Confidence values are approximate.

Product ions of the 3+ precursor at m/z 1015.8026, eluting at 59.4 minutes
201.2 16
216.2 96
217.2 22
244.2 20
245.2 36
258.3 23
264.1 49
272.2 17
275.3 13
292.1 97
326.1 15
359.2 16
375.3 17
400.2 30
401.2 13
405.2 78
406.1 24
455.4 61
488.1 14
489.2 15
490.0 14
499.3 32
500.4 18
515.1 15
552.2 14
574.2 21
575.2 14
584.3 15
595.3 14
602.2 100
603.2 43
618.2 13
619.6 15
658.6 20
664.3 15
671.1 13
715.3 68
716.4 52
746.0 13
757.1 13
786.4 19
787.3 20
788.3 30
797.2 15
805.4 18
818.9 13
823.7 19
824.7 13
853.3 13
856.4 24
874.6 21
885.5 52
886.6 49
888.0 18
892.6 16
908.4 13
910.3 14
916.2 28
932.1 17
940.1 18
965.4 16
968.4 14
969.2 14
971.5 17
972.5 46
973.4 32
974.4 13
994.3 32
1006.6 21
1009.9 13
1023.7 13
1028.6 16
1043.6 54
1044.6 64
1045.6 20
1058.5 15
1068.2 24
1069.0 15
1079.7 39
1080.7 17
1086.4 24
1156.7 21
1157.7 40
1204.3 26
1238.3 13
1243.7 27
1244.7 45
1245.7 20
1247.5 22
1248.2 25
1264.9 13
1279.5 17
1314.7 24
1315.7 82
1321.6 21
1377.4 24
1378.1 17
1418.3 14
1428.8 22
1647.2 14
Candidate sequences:
#1 C[+57.0215]MLFSSALVSSHSDN[+0.9840]ESLGGFSIEDVQK [unlikely]
#2 C[+57.0215]MLFSSALVSSHSDNESLGGFSIEDVQ[+0.9840]K [unlikely]
#3 C[+57.0215]MLFSSALVSSHSDNESLGGFSIEDVQK at M+1 [unlikely]
Source protein: PHD finger protein 6 (PHF6, Q8IWS0)
Neutral mass: 3044.386 Da
Interpreted peaks, taking the likeliest candidate: 245.2 (y4(2+)), 258.3 (y2-17), 264.1 (a2), 275.3 (y2), 292.1 (b2), 405.2 (b3), 406.1 (b3 isotope), 489.2 (y4), 552.2 (b4), 618.2 (y5), 797.2 (b7 or y23-18(3+)), 910.3 (b8), 932.1 (y17(2+)), 965.4 (y8), 1079.7 (y10), 1080.7 (y10 isotope), 1204.3 (y23(2+)), 1247.5 (y24(2+)), 1279.5 (b24(2+) or y12), 1321.6 (y25(2+))

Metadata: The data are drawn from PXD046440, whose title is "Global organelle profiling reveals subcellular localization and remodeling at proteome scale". Organisms in this study: Homo sapiens and Human coronavirus OC43. Sample conditions: strain: HEK293; material: cells. The peptides come from proteins digested with trypsin. Fragment spectra were generated by HCD and measured on Orbitrap Fusion Lumos. Fragment masses are of low resolution, good to about 0.5 m/z.